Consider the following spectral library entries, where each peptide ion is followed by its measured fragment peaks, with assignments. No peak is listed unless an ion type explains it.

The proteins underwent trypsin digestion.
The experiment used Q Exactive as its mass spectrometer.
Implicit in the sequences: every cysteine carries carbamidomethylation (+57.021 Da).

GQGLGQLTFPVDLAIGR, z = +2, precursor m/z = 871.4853
120.08; 61.4 (imm(F))
143.12; 12.2 (internal-GL-28)
157.13; 12.0 (internal-LA-28)
169.06; 6.6 (b2-17)
171.11; 13.9 (internal-GL)
175.12; 6.7 (y1)
185.13; 6.4 (internal-LA)
186.09; 39.5 (b2)
215.14; 10.3 (internal-LT)
226.08; 11.6 (b3-17)
232.14; 20.6 (y2)
243.11; 59.5 (b3)
328.20; 15.8 (y3-17)
339.17; 6.4 (b4-17)
346.18; 14.4 (internal-TFP)
356.19; 21.6 (b4)
416.26; 12.4 (y4)
529.35; 40.0 (y5)
636.35; 6.6 (b7-18)
644.37; 6.2 (y6)
840.50; 100.0 (y8)
987.56; 51.0 (y9)
1088.61; 95.1 (y10)
1201.70; 48.4 (y11)
1329.75; 10.2 (y12)
1386.77; 39.6 (y13)
Match confidence: near certain, 99%

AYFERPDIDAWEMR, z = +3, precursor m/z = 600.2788
136.08; 100.0 (imm(Y))
158.09; 4.7 (y1-17)
159.08; 1.4 (internal-DA-28)
159.09; 14.7 (imm(W))
175.12; 13.5 (y1)
187.07; 1.5 (internal-DA)
207.11; 51.3 (a2)
213.09; 2.9 (internal-PD)
235.11; 8.8 (b2)
249.12; 4.3 (internal-FE-28)
258.12; 1.2 (internal-AW)
277.12; 1.7 (internal-FE)
289.13; 1.8 (y2-17)
306.16; 19.3 (y2)
417.19; 1.3 (y3-18)
433.22; 4.6 (internal-FER)
435.20; 6.2 (y3)
441.20; 1.0 (internal-PDID)
621.28; 8.4 (y4)
692.32; 15.9 (y5)
782.86; 6.6 (y12^2+)
807.35; 5.0 (y6)
879.40; 3.7 (b7)
920.43; 6.7 (y7)
1107.51; 1.6 (b9)
1132.51; 8.0 (y9)
Match confidence: near certain, 99%

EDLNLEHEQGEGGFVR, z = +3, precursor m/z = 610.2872
158.09; 7.2 (y1-17)
175.12; 61.9 (y1)
200.14; 29.8 (internal-LN-28)
201.12; 38.8 (internal-DL-28)
215.14; 17.1 (internal-LE-28)
217.08; 25.9 (a2)
227.07; 54.8 (b2-18)
228.13; 70.2 (internal-LN)
229.12; 20.6 (internal-DL)
243.13; 8.2 (internal-LE)
245.08; 66.1 (b2)
249.10; 41.7 (internal-EH-18)
262.12; 7.9 (internal-GGF)
267.11; 65.6 (internal-EH)
274.19; 29.1 (y2)
340.15; 21.6 (b3-18)
358.16; 8.5 (b3)
380.19; 8.0 (internal-LEH)
396.15; 8.6 (internal-EHE)
421.26; 8.2 (y3)
478.28; 22.4 (y4)
509.24; 8.8 (internal-LEHE)
535.30; 100.0 (y5)
664.34; 18.1 (y6)
721.36; 84.4 (y7)
832.40; 9.7 (y8-17)
849.42; 48.6 (y8)
978.46; 65.1 (y9)
1115.52; 30.5 (y10)
1244.56; 9.8 (y11)
Match confidence: near certain, 99%